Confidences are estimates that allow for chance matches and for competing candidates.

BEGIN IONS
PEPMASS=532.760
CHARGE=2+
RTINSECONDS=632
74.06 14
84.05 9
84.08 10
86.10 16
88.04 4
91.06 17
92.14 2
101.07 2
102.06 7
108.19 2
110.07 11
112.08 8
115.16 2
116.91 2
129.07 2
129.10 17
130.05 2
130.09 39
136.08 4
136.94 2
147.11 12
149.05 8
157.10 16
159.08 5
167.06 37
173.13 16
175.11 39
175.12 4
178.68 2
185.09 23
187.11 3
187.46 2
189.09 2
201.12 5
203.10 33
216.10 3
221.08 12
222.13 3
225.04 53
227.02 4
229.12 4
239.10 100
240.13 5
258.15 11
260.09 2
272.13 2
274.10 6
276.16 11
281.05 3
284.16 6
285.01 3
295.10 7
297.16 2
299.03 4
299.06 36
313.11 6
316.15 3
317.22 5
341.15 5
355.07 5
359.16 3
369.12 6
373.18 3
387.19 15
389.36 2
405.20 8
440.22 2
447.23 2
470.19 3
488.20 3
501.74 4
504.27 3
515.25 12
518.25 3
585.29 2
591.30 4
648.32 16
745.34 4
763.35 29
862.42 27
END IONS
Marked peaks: y1 147.11; y2 276.16; y3 405.20; y4 504.27; y5 591.30; y6 648.32; y7 763.35; y8 862.42; b2 203.10; y1-H2O 129.10; y1-NH3 130.09; y2-H2O 258.15; y3-H2O 387.19; y6-NH3^2 316.15; y7-H2O 745.34; b2-H2O 185.09; b3-H2O 284.16; a1 74.06; a2 175.11; DGS internal 260.09; VDGS internal 359.16; Imm-E-H2O 84.05; Imm-K-NH3 84.08; Imm-D 88.04; Imm-E 102.06
Assignment: TTVDGSVEEK - 99%
Molecular formula: C43H73N11O20; Intensity explained: 42%

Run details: Cleavage enzyme: trypsin. Ions fragmented via HCD.